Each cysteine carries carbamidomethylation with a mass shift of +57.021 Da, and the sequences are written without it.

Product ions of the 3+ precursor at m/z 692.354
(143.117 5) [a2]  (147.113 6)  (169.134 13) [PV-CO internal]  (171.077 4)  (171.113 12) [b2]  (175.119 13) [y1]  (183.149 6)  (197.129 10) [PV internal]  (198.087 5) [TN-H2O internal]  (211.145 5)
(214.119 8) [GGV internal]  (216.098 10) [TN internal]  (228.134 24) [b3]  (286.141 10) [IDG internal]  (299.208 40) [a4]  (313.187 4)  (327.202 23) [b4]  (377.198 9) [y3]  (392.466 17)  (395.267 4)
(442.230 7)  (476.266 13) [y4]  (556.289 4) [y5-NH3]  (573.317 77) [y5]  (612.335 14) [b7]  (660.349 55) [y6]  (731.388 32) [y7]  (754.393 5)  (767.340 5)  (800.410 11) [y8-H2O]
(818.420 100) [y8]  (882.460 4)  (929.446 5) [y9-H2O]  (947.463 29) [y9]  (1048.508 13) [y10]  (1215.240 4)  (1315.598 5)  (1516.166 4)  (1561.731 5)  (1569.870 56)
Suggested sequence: LGGVIDGLSTNTESASPVMAR
Confidence: almost certain
Also possible: none in contention
Modifications: none; Formula: C86H147N25O32S; Theoretical neutral mass: 2074.0365 Da; Protein: SH3_10 domain-containing protein (A0A5K4F489); Location: 223-243; Taxon: Schistosoma mansoni; Order not shown by the fragments: L1-G2, I5-G7, L8-N11, M19-A20

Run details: Source species: Schistosoma mansoni. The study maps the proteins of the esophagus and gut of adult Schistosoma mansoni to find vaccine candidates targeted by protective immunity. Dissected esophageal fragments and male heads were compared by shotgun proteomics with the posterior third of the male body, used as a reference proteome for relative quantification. Recorded for this sample: material: esophageal fragment; time: adult, 45 days after mouse infection. The digesting enzyme was trypsin.